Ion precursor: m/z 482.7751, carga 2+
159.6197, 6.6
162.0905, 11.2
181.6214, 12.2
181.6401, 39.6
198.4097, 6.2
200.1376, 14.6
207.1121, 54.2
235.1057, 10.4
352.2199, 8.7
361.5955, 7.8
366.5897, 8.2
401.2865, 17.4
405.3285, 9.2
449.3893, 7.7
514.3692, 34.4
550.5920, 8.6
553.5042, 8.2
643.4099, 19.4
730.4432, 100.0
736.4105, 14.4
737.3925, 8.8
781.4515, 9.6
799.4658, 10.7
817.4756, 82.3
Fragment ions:
* 401.2865 = y3 +LLR
* 514.3692 = y4 +L
* 643.4099 = y5 +E
* 730.4432 = y6 +S
* 817.4756 = y7 +S
* 235.1057 = b2 +FS
* 799.4658 = y7-H2O
* 207.1121 = a2
Proposed peptide: FSSELLLR (99%)
Elemental formula: C44H73N11O13 | Monoisotopic mass: 963.5389 Da | Intensity explained: 64% | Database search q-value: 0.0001 | Protein match: Chromatin structure-remodeling complex protein RSC58 (RSC58, Q07979) | Location: 126-133 | Taxon: Saccharomyces cerevisiae | Neutral mass: 963.536 Da | Order not shown by the fragments: L6-R8

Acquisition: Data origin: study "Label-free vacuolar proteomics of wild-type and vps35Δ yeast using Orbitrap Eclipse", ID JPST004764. Sample origin: Saccharomyces cerevisiae. Recorded for this sample: strain: BY4741; material: isolated vacuoles; genotype: vps35 deletion; time: stationary phase. Digestion enzyme: trypsin. Instrument = Orbitrap Eclipse; fragmentation = HCD.